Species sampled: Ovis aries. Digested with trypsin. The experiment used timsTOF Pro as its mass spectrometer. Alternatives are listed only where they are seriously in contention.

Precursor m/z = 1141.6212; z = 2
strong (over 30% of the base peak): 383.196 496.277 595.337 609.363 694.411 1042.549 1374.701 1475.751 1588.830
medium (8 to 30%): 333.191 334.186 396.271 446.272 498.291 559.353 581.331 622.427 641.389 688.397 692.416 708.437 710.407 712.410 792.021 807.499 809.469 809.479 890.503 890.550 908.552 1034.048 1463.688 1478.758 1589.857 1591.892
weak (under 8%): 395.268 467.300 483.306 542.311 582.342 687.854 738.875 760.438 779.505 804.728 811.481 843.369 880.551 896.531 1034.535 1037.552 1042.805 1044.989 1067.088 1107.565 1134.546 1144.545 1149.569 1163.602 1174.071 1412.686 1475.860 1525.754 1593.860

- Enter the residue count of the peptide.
  It has 21 residues.

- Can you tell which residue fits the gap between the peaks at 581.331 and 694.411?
  The difference is 113.080, which corresponds to leucine or isoleucine (L/I), residue mass 113.084.

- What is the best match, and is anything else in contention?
  VVPVADIITPNQFEAELLTGR
How sure: confident, 99%
Other candidates: n/a

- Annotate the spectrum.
  333.191 is y3 | 446.272 is y4 | 559.353 is y5 | 688.397 is y6 | 1163.602 is y10 | 1374.701 is y12 | 687.854 is y12²⁺ | 1475.751 is y13 | 1588.830 is y14 | 1042.549 is y19²⁺ | 395.268 is b4 | 581.331 is b6 | 694.411 is b7 | 807.499 is b8 | 908.552 is b9 | 1034.048 is y19-NH3²⁺ | 890.550 is b9-H2O | 779.505 is a8 | 880.551 is a9 | 496.277 is internal-PVADI | 609.363 is internal-PVADII

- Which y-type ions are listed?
  y3, y4, y5, y6, y10, y12, y13, y14 and y19.

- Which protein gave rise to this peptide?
  Pyridoxal kinase (PDXK, P82197), residues 140 to 160 (not unique: other genes encoding it, 2).

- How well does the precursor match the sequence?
  The error is -1.7 ppm, given a calculated m/z of 1141.6232.